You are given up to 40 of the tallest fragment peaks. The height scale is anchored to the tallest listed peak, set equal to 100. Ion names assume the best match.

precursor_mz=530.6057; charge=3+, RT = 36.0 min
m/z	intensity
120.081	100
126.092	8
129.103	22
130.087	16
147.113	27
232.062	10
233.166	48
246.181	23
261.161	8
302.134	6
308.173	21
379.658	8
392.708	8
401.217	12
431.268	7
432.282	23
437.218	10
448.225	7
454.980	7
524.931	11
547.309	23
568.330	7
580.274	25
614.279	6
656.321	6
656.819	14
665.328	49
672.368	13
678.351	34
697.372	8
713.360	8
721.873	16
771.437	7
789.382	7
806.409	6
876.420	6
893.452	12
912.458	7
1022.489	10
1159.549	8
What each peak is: 147.113 = y1 +K, 246.181 = y2 +V, 432.282 = y4 +SV, 547.309 = y5 +D, 678.351 = y6 +M, 806.409 = y7 +Q, 893.452 = y8 +S, 1022.489 = y9 +E, 1159.549 = y10 +H, 580.274 = y10²⁺, 431.268 = b3 +[Acetyl]-FLK, 568.330 = b4 +H, 697.372 = b5 +E, 392.708 = b6²⁺ +S, 912.458 = b7 +Q, 129.103 = y1-H2O, 130.087 = y1-NH3, 789.382 = y7-NH3, 876.420 = y8-NH3, 448.225 = b7-NH3²⁺, 614.279 = b10-H2O²⁺, 524.931 = precursor-NH3³⁺, 302.134 = int. DSV, 120.081 = imm F
Assignment: [Acetyl]-FLKHESQMDSVVK
Estimated probability: 55%
Next best: FLK[Acetyl]HESQMDSVVK, 40%
Organism: Homo sapiens | Observed mass: 1588.795 Da

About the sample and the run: The sample under study is from Homo sapiens. MS2 fragmentation method: HCD.